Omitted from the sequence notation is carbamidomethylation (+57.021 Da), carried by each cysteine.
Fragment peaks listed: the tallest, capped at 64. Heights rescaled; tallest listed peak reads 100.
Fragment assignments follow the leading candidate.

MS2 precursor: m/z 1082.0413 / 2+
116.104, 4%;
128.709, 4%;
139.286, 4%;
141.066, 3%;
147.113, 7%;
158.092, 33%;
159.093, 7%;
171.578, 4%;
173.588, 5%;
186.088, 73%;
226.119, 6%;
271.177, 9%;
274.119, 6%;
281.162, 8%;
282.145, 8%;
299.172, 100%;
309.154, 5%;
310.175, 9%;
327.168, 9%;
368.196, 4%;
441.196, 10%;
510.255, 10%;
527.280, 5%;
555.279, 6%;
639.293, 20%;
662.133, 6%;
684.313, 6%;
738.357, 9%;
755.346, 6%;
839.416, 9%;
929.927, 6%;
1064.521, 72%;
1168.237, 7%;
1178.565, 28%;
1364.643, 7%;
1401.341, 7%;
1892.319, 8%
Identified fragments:
147.113,y1
310.175,y2
510.255,y4
639.293,y5
738.357,y6
839.416,y7
1064.521,y9
1178.565,y10
1364.643,y12
186.088,b2
299.172,b3
281.162,b3-H2O
282.145,b3-NH3
158.092,a2
271.177,a3
226.119,int. PQ
274.119,int. SW
309.154,int. PQT-H2O
327.168,int. PQT
555.279,int. PQTVE
684.313,int. PQTVEE
159.093,W immonium
Assignment: NAILSWNSVNPQTVEEAYK (prob. 99%)
PTMs: none
Theoretical neutral mass: 2162.0644 Da
Intensity explained: 84%
Protein match: Family 1 extracellular solute-binding protein (TPE_2451, S5ZWW4)
Location: 403-421
Residues whose order the peaks leave open: N1-A2, L4-N7, S8-V9, P11-Q12, E16-A17

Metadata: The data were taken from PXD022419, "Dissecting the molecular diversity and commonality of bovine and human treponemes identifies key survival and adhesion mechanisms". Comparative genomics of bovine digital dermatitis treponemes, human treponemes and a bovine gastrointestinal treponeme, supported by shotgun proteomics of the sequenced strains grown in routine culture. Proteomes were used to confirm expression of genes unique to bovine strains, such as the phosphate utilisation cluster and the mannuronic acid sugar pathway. Sample conditions: organism: Treponema pedis; material: cell pellet. Cleavage enzyme: trypsin. The instrument in this experiment was Q Exactive.